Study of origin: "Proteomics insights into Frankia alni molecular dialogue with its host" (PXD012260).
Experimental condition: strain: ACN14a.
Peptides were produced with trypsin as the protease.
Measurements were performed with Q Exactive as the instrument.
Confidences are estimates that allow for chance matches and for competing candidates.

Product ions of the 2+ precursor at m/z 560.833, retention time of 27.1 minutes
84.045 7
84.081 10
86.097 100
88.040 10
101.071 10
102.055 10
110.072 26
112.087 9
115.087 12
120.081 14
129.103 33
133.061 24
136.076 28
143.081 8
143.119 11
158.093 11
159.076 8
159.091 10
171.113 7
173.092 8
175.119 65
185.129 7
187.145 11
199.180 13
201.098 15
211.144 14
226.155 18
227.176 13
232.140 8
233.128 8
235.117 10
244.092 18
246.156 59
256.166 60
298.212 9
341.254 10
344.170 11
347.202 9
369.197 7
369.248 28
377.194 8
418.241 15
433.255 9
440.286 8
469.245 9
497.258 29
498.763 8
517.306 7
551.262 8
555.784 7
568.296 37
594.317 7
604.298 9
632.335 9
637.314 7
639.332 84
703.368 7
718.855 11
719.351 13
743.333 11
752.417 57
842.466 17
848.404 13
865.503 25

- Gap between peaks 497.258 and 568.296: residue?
  That is a gap of 71.038, so it matches alanine (A) (residue mass 71.037).

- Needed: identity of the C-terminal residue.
  R, that is, arginine.

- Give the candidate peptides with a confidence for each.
  AAILLAAGAHGR - 0.99

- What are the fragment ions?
  y_1 175.119, y_2 232.140, y_3 369.197, y_5 497.258, y_6 568.296, y_7 639.332, y_8 752.417, y_9 865.503, y_9++ 433.255, b_2 143.081, b_3 256.166, b_4 369.248, y_1-NH3 158.093, a_2 115.087, a_4 341.254, internal AI 185.129, internal IL-CO 199.180, internal IL 227.176, internal AIL 298.212, imm(L/I) 86.097, imm(H) 110.072, imm(R-NH3) 112.087